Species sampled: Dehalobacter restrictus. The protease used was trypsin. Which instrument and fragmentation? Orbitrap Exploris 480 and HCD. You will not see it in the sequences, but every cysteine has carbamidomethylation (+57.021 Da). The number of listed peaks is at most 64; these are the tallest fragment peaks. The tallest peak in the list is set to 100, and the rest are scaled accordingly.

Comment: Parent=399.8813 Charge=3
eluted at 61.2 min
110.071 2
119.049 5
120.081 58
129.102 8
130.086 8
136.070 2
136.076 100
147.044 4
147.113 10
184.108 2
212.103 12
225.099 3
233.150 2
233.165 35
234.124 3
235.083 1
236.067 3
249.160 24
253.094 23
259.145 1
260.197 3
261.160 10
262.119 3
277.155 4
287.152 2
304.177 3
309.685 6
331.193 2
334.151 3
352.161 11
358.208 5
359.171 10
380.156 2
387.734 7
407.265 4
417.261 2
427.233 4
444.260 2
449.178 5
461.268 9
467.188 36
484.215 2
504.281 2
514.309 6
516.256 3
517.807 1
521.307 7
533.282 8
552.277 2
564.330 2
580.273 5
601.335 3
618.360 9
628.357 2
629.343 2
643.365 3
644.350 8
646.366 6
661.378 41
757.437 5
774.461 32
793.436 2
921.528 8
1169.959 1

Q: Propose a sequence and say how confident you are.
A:
#1 DHVDIPNFLK [near certain]

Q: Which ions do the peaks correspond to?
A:
110.071 → Imm-H
120.081 → Imm-F
129.102 → y1-H2O
130.086 → y1-NH3
147.113 → y1
225.099 → a2
235.083 → b2-H2O
253.094 → b2
260.197 → y2
261.160 → y4^2+
309.685 → y5^2+
334.151 → b3-H2O
352.161 → b3
359.171 → int PNF
407.265 → y3
449.178 → b4-H2O
467.188 → b4
504.281 → y4-NH3
521.307 → y4
552.277 → a5
580.273 → b5
601.335 → y5-NH3
618.360 → y5

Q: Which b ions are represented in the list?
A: b2, b3, b4 and b5.